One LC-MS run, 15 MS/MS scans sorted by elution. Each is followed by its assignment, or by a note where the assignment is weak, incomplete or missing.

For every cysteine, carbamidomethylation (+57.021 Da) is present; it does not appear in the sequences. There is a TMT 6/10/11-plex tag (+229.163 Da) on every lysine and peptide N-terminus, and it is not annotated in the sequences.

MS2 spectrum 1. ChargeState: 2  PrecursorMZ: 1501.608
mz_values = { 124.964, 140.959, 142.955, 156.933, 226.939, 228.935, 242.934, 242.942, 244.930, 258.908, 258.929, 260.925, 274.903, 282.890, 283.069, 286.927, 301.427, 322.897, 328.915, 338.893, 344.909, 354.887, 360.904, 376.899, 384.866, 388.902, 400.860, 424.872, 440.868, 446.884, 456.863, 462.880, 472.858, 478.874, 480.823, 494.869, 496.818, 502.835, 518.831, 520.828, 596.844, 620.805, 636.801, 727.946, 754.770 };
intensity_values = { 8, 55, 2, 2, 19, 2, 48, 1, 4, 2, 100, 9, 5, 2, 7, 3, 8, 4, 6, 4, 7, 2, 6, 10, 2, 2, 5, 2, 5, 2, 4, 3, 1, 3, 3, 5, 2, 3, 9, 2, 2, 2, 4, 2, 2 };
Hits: no confident match

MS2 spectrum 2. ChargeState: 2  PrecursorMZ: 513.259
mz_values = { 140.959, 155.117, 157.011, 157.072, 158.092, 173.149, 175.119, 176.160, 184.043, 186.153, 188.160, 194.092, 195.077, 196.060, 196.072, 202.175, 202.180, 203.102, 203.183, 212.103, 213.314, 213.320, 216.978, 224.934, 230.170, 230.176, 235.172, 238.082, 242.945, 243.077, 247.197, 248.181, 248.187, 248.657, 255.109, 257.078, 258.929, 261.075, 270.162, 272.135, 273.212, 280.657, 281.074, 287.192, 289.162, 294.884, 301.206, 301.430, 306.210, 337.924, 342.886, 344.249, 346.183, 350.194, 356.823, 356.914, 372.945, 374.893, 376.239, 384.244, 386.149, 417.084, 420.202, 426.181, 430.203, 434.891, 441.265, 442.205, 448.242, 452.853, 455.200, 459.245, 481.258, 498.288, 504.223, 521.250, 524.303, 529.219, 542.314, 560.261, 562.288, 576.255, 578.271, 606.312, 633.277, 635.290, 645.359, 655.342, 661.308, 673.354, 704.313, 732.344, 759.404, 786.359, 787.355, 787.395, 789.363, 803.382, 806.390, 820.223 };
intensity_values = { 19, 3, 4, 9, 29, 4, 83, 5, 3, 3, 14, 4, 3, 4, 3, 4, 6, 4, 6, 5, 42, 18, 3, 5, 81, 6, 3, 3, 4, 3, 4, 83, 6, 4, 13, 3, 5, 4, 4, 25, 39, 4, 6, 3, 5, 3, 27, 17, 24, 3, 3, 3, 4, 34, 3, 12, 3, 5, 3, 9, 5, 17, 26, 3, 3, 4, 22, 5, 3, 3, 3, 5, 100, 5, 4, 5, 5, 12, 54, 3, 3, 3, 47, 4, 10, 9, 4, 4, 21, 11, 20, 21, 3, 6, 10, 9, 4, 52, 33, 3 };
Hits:
1) AM[Oxidation]GTMNR (confidence 99%)
Fragment ions: {"y1-17": 158.092, "y1": 175.119, "intact tag": 230.170, "y2-17": 272.135, "a1": 273.212, "y2": 289.162, "b1": 301.206, "b2-64": 384.244, "y3": 420.202, "b3-64": 441.265, "b2": 448.242, "p-64^2": 481.258, "y4-17": 504.223, "y4": 521.250, "b4-64": 542.314, "y5-18": 560.261, "y5": 578.271, "b4": 606.312, "y6-64": 661.308, "b5-64": 673.354, "b6-64": 787.395}

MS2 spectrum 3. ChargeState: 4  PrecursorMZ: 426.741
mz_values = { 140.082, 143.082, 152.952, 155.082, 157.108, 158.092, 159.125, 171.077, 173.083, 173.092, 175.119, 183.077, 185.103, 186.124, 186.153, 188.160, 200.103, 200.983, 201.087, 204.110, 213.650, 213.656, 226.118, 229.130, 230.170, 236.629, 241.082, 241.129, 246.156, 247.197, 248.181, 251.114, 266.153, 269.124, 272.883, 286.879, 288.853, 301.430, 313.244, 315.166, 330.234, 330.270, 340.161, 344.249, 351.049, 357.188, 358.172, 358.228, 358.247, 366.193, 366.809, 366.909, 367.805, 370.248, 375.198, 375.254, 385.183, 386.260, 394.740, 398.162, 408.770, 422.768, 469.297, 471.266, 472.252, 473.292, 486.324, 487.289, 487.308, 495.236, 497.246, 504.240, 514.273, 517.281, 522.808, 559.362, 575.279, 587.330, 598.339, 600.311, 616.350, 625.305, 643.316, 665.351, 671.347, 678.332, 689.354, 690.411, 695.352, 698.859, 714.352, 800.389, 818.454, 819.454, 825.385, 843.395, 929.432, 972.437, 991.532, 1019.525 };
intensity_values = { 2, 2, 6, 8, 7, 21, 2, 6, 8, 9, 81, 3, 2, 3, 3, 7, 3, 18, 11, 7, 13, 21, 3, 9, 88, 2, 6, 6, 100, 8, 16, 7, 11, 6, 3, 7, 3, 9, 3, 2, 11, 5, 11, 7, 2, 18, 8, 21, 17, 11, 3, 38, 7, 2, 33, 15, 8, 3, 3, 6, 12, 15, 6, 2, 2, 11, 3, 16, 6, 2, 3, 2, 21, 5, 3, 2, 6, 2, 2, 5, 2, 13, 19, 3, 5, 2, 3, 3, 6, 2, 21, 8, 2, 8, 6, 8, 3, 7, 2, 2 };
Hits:
1) QKEEAEREAR (confidence 99%)
Fragment ions: {"y1-18": 157.108, "y1-17": 158.092, "int(EA-28)": 173.092, "y1": 175.119, "int(EA-18)": 183.077, "int(EA)": 201.087, "y2-17": 229.130, "intact tag": 230.170, "y2": 246.156, "y4^2": 266.153, "a1": 330.234, "y3-18": 357.188, "y3-17": 358.172, "b1": 358.228, "b2^2": 358.247, "y6^2": 366.193, "y3": 375.198, "b3^2": 422.768, "int(KE-18)": 469.297, "b4^2": 487.289, "int(KE)": 487.308, "y8^2": 495.236, "y4-17": 514.273, "b5^2": 522.808, "b6^2": 587.330, "int(KEE-18)": 598.339, "int(KEE)": 616.350, "y5-17": 643.316, "y9-17^2": 665.351, "y6-17": 714.352, "y7-17": 843.395, "y8-17": 972.437}

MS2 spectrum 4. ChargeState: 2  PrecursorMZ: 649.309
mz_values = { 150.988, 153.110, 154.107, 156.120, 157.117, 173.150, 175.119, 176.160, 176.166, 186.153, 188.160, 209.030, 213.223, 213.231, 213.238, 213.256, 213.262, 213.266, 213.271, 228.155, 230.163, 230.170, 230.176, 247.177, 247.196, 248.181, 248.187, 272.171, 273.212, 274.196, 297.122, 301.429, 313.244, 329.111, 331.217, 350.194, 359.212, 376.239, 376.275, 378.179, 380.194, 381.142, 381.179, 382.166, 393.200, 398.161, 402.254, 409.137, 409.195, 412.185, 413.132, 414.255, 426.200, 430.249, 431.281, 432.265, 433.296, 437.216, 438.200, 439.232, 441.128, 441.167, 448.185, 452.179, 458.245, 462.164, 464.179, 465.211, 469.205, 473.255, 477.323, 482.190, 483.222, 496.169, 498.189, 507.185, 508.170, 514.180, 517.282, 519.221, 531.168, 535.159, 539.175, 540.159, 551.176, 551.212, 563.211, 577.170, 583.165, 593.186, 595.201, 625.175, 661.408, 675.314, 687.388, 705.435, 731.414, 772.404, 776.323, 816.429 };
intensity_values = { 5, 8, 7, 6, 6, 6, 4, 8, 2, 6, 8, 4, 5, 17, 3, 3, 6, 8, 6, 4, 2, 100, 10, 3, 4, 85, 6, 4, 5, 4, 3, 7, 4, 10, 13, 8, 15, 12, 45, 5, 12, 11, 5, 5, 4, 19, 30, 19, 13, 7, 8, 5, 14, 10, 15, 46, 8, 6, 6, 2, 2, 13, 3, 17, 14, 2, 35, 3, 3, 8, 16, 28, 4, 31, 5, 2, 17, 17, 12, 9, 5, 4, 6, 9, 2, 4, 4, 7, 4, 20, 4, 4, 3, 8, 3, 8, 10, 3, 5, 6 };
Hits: no confident match

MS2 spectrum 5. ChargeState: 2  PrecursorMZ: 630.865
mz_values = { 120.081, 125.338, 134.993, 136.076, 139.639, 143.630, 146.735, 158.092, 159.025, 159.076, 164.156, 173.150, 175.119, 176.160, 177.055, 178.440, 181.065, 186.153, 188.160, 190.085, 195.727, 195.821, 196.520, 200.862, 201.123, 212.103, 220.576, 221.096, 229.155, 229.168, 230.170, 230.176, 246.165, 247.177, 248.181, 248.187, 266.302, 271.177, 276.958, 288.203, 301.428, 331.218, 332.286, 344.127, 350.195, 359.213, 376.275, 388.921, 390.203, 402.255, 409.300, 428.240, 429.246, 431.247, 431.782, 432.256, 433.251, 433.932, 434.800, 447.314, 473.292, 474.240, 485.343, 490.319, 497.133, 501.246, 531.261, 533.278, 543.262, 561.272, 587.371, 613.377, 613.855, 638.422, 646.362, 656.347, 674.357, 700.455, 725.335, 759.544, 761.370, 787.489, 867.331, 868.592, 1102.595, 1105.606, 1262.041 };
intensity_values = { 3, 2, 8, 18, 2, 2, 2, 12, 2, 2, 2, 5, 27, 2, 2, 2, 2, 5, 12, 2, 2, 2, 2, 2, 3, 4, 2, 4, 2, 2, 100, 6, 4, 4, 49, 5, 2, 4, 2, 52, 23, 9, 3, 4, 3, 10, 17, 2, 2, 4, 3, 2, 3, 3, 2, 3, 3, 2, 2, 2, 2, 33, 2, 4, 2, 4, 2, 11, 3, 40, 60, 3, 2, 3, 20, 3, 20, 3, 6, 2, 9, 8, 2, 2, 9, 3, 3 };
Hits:
1) EDSLPNK (confidence 90%)
Fragment ions: {"intact tag": 230.170, "a1": 331.218, "b1": 359.213, "y1": 376.275, "y2-17": 473.292, "b2": 474.240, "y2": 490.319, "a3": 533.278, "b3-18": 543.262, "b3": 561.272, "y3": 587.371, "a4": 646.362, "b4-18": 656.347, "b4": 674.357, "y4": 700.455, "y5": 787.489}

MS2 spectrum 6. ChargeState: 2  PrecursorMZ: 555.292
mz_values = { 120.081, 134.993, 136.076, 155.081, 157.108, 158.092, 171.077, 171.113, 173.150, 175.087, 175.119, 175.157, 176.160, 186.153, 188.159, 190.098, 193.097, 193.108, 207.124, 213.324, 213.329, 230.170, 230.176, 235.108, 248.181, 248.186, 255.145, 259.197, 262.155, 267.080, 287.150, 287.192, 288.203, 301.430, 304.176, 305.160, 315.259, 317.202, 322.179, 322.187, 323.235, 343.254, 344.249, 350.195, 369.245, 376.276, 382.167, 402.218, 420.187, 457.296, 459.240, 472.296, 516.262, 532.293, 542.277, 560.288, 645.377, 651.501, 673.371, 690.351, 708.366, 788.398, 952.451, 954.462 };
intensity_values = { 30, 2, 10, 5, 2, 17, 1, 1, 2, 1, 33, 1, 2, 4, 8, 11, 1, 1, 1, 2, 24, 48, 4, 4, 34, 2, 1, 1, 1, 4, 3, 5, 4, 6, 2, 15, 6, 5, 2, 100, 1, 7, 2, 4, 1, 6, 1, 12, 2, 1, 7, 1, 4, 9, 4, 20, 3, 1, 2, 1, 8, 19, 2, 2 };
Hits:
1) SNELDFR (confidence 75%)
2) something unlisted (confidence 25%)
Fragment ions: {"imm F": 120.081, "y1-18": 157.108, "y1-17": 158.092, "y1": 175.119, "intact tag": 230.170, "y2-18": 304.176, "y2-17": 305.160, "b1": 317.202, "y2": 322.187, "y3-17": 420.187, "a3": 532.293, "b3-18": 542.277, "b3": 560.288, "a4": 645.377, "b4": 673.371, "b5": 788.398}

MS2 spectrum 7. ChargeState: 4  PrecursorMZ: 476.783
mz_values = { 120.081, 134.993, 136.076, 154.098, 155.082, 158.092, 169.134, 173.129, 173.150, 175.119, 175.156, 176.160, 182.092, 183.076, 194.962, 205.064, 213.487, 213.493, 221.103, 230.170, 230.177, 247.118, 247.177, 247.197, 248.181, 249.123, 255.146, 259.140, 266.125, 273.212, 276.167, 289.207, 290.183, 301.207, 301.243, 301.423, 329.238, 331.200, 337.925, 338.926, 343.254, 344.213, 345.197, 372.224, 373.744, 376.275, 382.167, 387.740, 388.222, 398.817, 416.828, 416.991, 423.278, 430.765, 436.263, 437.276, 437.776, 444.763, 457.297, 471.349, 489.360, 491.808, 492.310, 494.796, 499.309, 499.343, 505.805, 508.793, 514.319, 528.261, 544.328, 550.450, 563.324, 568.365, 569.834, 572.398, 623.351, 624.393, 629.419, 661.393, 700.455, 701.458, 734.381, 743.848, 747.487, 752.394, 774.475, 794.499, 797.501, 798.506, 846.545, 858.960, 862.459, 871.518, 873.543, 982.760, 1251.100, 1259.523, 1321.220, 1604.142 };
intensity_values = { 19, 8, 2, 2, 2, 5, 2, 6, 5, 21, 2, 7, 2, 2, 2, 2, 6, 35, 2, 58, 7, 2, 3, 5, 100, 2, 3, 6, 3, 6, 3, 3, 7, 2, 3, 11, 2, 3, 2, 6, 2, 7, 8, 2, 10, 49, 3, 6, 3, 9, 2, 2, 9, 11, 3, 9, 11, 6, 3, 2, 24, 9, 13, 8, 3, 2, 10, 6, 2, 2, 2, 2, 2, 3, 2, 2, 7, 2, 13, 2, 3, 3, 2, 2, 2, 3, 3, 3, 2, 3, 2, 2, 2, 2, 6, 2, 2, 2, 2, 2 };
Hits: no peptide assigned

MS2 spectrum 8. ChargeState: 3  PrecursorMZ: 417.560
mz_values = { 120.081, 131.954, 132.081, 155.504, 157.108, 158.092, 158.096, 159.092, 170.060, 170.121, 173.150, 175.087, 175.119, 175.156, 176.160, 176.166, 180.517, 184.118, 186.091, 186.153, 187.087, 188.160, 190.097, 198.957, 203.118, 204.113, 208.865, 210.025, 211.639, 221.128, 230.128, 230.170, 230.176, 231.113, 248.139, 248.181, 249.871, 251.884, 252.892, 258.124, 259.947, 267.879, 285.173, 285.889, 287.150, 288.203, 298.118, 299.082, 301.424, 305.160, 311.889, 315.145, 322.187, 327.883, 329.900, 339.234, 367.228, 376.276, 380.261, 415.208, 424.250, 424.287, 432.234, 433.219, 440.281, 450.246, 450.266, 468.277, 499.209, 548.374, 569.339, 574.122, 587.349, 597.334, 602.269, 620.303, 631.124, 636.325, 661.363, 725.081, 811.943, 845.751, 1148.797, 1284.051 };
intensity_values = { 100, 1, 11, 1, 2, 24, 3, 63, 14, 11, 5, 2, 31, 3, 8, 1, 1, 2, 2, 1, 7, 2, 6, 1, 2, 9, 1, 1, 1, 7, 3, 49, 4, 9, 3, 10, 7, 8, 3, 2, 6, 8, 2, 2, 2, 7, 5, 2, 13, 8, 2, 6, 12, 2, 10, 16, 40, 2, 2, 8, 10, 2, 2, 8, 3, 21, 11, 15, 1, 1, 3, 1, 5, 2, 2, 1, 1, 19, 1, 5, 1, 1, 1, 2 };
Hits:
1) HTFWQFR (confidence 90%)
Fragment ions: {"imm F": 120.081, "y1-18": 157.108, "y1-17": 158.092, "imm W": 159.092, "y1": 175.119, "b1^2": 184.118, "intact tag": 230.170, "int(WQ-28)": 287.150, "y2-17": 305.160, "int(WQ)": 315.145, "y2": 322.187, "a1": 339.234, "b1": 367.228, "y3-18": 432.234, "y3-17": 433.219, "a2": 440.281, "y3": 450.246, "b2-18": 450.266, "b2": 468.277, "a3": 587.349, "b3-18": 597.334, "y4": 636.325}

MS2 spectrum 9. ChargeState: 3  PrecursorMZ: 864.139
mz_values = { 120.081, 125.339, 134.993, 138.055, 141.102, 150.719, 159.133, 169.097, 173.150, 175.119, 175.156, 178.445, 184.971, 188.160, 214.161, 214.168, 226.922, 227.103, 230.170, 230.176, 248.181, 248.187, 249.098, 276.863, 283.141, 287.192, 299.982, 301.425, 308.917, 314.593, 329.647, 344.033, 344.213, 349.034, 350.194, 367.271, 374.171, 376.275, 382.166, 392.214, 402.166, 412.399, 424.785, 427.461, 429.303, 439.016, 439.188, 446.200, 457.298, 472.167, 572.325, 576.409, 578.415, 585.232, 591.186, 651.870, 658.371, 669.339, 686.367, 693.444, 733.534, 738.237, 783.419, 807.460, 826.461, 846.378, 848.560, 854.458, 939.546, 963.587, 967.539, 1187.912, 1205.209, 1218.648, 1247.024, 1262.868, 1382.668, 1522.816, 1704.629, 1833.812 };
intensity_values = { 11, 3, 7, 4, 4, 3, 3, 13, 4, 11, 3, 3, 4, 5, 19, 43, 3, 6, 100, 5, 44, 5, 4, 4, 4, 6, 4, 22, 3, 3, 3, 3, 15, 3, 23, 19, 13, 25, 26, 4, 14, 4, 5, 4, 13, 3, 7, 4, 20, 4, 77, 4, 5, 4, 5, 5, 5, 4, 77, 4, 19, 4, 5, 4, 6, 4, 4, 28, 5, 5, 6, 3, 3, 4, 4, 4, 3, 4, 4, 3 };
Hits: unassigned
Seems to contain ions of: GGIDNPAITSDQEVDDKK, charge 3, m/z 863.81; its peaks: b2 344.213, y1 376.275, b3 457.298, b4 572.325, b5 686.367, y2 733.534, b6 783.419, y3 848.560, b7 854.458, y4 963.587, b8 967.539

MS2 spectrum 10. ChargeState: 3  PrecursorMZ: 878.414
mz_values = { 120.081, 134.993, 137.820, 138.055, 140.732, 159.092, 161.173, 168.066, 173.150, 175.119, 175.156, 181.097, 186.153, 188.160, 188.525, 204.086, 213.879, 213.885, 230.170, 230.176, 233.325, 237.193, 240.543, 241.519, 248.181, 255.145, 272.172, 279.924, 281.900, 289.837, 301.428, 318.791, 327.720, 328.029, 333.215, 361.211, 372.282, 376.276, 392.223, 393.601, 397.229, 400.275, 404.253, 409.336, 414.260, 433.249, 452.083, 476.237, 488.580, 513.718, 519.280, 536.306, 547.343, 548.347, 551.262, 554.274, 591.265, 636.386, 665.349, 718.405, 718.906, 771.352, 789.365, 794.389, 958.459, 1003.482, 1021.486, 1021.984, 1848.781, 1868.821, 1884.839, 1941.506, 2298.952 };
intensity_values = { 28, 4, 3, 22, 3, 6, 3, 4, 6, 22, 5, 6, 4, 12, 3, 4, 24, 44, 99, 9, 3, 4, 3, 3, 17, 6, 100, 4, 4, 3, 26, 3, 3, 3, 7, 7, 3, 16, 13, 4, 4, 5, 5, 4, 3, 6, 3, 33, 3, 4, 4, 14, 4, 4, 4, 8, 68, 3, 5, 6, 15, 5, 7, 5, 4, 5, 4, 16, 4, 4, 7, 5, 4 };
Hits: none found

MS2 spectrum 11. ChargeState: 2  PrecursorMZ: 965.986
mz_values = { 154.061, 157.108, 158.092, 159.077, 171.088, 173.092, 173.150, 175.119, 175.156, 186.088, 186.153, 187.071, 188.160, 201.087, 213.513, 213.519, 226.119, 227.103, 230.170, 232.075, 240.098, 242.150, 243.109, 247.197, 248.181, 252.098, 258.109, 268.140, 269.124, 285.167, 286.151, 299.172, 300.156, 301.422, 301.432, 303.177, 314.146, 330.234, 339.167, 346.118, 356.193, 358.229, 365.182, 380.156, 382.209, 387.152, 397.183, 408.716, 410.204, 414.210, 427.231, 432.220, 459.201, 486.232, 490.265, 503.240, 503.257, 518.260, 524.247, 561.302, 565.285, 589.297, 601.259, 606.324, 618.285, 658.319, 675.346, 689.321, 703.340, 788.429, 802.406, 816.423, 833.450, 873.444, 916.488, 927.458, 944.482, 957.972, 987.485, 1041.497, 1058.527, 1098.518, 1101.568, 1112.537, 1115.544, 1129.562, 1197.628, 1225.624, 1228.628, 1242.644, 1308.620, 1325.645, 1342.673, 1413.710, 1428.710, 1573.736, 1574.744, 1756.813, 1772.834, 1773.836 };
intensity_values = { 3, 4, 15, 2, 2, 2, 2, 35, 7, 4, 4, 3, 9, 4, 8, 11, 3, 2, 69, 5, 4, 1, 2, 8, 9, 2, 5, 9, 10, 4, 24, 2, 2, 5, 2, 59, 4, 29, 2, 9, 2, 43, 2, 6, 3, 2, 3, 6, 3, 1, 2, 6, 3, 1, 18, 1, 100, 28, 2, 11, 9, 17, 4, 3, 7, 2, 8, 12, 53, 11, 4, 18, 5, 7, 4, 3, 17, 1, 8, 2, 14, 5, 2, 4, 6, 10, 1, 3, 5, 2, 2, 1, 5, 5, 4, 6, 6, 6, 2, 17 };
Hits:
1) QCANLQNAIADAEQR (confidence 99%)
Fragment ions: {"y1-18": 157.108, "y1-17": 158.092, "int(AD-28)": 159.077, "int(AE-28)": 173.092, "y1": 175.119, "int(AN)": 186.088, "int(AD)": 187.071, "int(AE)": 201.087, "intact tag": 230.170, "int(CA)": 232.075, "int(EQ-18)": 240.098, "int(LQ)": 242.150, "int(QN)": 243.109, "int(EQ)": 258.109, "y2-18": 285.167, "y2-17": 286.151, "int(ANL)": 299.172, "int(IAD)": 300.156, "y2": 303.177, "int(QNA)": 314.146, "a1": 330.234, "int(CAN)": 346.118, "int(NLQ)": 356.193, "b1": 358.229, "int(ADAE)": 387.152, "y3-18": 414.210, "int(ANLQ)": 427.231, "y3": 432.220, "int(CANL)": 459.201, "y4-17": 486.232, "a2": 490.265, "y4": 503.257, "b2": 518.260, "a3": 561.302, "b3": 589.297, "y5-17": 601.259, "y5": 618.285, "a4": 675.346, "y6": 689.321, "b4": 703.340, "a5": 788.429, "y7": 802.406, "b5": 816.423, "y8": 873.444, "a6": 916.488, "b6-17": 927.458, "b6": 944.482, "y9": 987.485, "b7-17": 1041.497, "b7": 1058.527, "y10-17": 1098.518, "a8": 1101.568, "b8-17": 1112.537, "y10": 1115.544, "b8": 1129.562, "b9-17": 1225.624, "y11": 1228.628, "b9": 1242.644, "y12-17": 1325.645, "y12": 1342.673, "y13": 1413.710, "b11": 1428.710, "y14": 1573.736, "y14 M+1": 1574.744}

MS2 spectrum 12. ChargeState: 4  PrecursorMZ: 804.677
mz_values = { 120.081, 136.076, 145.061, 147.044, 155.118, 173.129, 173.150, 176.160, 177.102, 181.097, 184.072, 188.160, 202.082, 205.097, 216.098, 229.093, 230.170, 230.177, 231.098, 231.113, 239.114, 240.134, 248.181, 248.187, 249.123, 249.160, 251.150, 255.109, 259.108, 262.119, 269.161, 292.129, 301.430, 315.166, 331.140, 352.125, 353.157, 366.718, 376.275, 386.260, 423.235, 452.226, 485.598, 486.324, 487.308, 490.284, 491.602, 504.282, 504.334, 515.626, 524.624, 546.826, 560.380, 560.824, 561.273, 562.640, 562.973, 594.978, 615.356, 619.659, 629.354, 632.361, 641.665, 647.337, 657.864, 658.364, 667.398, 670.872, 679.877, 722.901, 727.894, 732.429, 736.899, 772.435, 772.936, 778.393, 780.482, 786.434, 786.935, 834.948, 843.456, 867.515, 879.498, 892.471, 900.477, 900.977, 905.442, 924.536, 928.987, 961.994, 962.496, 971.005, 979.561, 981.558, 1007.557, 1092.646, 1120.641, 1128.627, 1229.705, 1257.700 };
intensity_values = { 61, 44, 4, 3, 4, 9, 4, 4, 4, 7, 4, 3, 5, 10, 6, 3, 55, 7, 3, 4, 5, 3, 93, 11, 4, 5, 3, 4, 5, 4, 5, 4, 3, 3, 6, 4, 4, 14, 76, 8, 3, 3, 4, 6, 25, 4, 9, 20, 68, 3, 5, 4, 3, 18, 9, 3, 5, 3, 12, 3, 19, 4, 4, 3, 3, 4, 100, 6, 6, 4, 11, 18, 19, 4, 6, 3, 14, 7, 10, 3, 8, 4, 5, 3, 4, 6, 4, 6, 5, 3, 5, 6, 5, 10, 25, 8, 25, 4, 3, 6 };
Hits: no reliable match

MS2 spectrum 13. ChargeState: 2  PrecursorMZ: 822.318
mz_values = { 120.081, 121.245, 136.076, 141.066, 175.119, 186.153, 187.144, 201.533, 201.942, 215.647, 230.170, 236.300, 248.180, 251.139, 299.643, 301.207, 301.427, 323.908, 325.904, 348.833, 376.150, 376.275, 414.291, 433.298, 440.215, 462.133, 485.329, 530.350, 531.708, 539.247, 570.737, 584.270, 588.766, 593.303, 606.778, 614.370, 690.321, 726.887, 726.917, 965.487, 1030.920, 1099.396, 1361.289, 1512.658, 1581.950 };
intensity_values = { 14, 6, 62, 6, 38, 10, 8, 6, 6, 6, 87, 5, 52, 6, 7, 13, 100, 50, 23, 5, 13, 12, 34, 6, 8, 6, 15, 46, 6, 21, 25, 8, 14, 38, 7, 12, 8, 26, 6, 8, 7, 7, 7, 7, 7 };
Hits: unidentified

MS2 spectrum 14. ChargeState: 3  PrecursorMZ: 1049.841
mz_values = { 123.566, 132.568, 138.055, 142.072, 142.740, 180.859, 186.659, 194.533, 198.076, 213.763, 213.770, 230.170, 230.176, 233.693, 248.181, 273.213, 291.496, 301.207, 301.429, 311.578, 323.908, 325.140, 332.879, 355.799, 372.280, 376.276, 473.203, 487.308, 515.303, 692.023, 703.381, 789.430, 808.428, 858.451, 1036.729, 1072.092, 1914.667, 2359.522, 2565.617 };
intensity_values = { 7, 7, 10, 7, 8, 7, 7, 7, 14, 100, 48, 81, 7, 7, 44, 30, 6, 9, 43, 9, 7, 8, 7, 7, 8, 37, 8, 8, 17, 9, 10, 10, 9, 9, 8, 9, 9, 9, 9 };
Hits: no reliable match

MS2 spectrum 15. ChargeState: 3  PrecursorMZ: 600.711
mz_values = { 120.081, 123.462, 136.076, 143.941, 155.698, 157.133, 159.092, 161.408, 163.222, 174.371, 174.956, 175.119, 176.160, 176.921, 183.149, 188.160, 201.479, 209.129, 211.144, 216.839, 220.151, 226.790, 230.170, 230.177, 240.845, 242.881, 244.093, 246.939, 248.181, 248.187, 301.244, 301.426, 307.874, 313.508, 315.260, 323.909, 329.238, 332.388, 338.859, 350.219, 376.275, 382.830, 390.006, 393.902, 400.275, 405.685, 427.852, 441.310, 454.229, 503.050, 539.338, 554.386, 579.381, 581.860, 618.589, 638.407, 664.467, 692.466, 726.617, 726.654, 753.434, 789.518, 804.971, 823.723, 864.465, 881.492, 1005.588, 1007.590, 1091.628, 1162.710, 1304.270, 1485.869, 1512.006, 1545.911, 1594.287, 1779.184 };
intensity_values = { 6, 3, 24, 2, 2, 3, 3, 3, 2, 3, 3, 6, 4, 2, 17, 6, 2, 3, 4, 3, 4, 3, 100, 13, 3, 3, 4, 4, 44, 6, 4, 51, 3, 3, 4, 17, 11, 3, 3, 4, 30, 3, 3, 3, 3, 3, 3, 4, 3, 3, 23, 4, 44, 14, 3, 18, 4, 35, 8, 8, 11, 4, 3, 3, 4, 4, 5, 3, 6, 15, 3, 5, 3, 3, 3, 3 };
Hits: unknown

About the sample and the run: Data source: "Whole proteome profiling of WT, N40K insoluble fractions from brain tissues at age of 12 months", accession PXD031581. The sample was sourced from Mus musculus. The sample: run type: fraction series; material: hippocampus; time: 12 months of age; extract: RIPA-insoluble fraction (8 M urea, 2% SDS); tmt mix: wild type and N40K transgenic; fraction: 29. The digestion used trypsin. Spectra were acquired by HCD fragmentation; the instrument was Q Exactive HF.